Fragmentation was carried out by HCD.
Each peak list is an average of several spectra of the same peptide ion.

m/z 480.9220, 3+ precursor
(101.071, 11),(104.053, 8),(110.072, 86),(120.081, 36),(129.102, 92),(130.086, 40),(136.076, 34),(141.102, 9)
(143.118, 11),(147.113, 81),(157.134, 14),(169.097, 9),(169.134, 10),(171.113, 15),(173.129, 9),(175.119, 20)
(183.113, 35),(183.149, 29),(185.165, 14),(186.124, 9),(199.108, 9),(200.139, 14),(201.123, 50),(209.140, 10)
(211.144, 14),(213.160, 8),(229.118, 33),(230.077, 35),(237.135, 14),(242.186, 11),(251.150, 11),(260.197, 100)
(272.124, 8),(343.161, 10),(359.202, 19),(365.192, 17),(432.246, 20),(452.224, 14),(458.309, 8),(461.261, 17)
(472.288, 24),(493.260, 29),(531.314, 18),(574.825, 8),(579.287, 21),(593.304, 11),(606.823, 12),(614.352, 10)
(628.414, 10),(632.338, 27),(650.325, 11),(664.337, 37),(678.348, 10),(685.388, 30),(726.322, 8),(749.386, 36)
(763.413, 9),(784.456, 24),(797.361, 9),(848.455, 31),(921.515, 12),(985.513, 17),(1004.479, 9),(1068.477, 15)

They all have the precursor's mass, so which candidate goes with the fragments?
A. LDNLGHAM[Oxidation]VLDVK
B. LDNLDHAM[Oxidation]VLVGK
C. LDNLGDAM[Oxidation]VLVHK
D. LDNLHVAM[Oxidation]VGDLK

LDNLHVAM[Oxidation]VGDLK, choice D.

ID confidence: 99%
Labelled peaks: 104.053 is Imm-M, 110.072 is Imm-H, 129.102 is y1-18, 130.086 is y1-17, 143.118 is int. VA-28, 147.113 is y1, 171.113 is int. VA, 201.123 is a2, 209.140 is int. HV-28, 229.118 is b2, 230.077 is int. DN, 237.135 is int. HV, 242.186 is y2-18, 251.150 is int. LH, 260.197 is y2, 272.124 is int. VGD, 343.161 is b3, 365.192 is int. NLH, 432.246 is y4, 461.261 is y9-64^2, 493.260 is y9^2, 531.314 is y5, 574.825 is y11-64^2, 593.304 is b5, 606.823 is y11^2, 614.352 is y6-64, 632.338 is y12-64^2, 664.337 is y12^2, 678.348 is y6, 685.388 is y7-64, 749.386 is y7, 763.413 is b7, 784.456 is y8-64, 848.455 is y8, 921.515 is y9-64, 985.513 is y9